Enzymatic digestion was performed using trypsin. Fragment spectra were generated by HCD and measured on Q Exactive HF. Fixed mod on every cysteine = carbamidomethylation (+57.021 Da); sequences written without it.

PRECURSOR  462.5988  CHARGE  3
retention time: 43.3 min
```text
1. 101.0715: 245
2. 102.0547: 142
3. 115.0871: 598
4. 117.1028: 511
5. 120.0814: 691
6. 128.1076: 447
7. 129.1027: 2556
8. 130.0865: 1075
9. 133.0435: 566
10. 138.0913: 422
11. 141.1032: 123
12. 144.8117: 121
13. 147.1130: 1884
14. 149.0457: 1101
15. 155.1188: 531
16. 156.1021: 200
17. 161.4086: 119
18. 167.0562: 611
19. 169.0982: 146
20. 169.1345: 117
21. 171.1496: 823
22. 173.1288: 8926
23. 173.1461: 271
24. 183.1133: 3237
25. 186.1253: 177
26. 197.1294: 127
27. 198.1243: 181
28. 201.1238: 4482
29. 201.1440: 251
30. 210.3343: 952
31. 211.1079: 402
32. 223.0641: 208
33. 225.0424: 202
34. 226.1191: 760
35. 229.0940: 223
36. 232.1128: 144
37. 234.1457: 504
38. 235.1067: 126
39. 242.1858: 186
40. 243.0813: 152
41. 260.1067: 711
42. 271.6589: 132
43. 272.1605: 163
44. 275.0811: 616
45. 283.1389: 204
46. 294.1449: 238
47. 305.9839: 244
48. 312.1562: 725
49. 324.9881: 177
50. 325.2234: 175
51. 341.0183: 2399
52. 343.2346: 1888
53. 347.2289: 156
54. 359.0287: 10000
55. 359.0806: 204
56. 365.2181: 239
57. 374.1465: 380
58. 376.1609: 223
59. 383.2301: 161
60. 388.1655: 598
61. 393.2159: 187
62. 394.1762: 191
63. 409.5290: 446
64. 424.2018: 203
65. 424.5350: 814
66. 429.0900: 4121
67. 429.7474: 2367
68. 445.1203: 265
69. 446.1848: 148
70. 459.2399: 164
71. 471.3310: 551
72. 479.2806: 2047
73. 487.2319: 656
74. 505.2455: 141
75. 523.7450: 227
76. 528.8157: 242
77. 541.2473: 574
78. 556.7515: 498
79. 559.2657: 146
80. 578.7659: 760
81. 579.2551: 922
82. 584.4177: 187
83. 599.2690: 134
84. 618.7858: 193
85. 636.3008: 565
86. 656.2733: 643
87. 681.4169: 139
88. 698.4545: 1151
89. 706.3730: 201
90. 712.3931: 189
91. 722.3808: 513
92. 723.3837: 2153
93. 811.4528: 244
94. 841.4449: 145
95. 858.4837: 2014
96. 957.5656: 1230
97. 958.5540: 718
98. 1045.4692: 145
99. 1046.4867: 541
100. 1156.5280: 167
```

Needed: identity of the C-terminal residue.
Lysine, K.

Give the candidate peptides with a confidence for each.
1. EVTVVCNLKPVK | 0.99

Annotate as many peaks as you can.
ion	m/z
a1	102.05
y1-H2O	129.10
y1-NH3	130.09
C(cam) immonium	133.04
y1	147.11
a2	201.12
b2-H2O	211.11
b3-H2O	312.16
y3-H2O	325.22
y3	343.23
int. CNL	388.17
y7 2+	429.75
y4	471.33
y8 2+	479.28
int. VCNL	487.23
y9 2+	528.82
y5	584.42
y6	698.45
y7	858.48
y8	957.57

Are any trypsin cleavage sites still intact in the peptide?
None were missed.